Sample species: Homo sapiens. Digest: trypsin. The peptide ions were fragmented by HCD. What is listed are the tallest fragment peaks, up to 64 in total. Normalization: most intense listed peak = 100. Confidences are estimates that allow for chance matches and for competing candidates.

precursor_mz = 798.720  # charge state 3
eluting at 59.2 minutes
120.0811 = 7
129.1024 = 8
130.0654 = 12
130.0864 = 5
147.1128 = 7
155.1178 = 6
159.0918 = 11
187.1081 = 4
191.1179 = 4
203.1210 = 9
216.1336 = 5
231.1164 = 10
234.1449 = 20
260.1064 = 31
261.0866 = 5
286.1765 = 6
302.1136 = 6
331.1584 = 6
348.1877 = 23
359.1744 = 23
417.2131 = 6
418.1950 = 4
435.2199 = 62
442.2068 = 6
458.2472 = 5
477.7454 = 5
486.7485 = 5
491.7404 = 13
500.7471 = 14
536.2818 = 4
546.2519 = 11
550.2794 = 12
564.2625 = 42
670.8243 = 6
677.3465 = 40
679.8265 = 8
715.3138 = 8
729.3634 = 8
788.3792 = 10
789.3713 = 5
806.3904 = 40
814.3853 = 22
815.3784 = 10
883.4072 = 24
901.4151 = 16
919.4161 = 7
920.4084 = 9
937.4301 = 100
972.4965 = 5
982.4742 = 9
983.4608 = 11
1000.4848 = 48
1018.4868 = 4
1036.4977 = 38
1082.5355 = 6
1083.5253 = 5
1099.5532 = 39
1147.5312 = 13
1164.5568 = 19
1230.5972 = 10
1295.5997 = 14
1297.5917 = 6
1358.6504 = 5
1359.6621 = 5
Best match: QERDWVSVVMQVMELESNSK
Conf.: very high, 99%
Modified residues: none
Theoretical neutral mass: 2393.1355 Da
Explained intensity: 92%
Bond coverage: 15 of 19
Protein: Angiopoietin-related protein 7 (ANGPTL7, O43827)
Position in protein: 70-89
Protein's organism: Homo sapiens
Order not fixed by the main ion series: Q1-W5
Peak identities:
- y1-H2O, 129.1024
- y1-NH3, 130.0864
- y1, 147.1128
- immonium W, 159.0918
- internal-VS, 187.1081
- internal-VM-CO, 203.1210
- y2-H2O, 216.1336
- internal-VM, 231.1164
- y2, 234.1449
- internal-MQ, 260.1064
- internal-VSV, 286.1765
- internal-DW, 302.1136
- y3-NH3, 331.1584
- y3, 348.1877
- internal-VMQ, 359.1744
- y4-H2O, 417.2131
- y4-NH3, 418.1950
- y4, 435.2199
- b7-H2O++, 442.2068
- b8-H2O++, 491.7404
- b8++, 500.7471
- y5-H2O, 546.2519
- b9++, 550.2794
- y5, 564.2625
- b11-H2O++, 670.8243
- y6, 677.3465
- b11++, 679.8265
- b5, 715.3138
- b12++, 729.3634
- y7-H2O, 788.3792
- y7, 806.3904
- b6, 814.3853
- b7-H2O, 883.4072
- b7, 901.4151
- y8-H2O, 919.4161
- y8-NH3, 920.4084
- y8, 937.4301
- a8, 972.4965
- b8-H2O, 982.4742
- b8-NH3, 983.4608
- b8, 1000.4848
- y9-H2O, 1018.4868
- y9, 1036.4977
- b9-NH3, 1082.5355
- b9, 1099.5532
- y10-NH3, 1147.5312
- y10, 1164.5568
- b10, 1230.5972
- y11, 1295.5997
- b11, 1358.6504
- b11 13C, 1359.6621